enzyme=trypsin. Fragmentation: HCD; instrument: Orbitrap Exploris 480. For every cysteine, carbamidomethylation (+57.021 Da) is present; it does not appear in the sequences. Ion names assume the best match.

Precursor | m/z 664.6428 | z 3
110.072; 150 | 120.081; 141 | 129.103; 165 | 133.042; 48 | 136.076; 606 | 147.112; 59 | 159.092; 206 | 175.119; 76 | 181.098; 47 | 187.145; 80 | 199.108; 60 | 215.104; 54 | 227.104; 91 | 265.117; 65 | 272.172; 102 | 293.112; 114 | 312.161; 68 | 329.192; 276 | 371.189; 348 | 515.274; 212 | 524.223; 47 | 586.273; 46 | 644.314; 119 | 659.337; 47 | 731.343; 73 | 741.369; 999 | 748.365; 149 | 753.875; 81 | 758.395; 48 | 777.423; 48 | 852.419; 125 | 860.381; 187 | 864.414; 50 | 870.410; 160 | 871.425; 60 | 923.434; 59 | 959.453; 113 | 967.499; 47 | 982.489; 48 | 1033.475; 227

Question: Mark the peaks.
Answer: 133.042 -> Imm-C(cam) | 136.076 -> Imm-Y | 159.092 -> Imm-W | 175.119 -> y1 | 199.108 -> EP-28 internal | 227.104 -> EP internal | 265.117 -> YE-28 internal | 293.112 -> YE internal | 329.192 -> y3 | 371.189 -> y6^2 | 515.274 -> y4 | 644.314 -> y5 | 731.343 -> b6 | 741.369 -> y6 | 860.381 -> b7 | 870.410 -> y7 | 959.453 -> b8 | 1033.475 -> y8

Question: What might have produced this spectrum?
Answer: LSECLQEVYEPEWPGR 0.99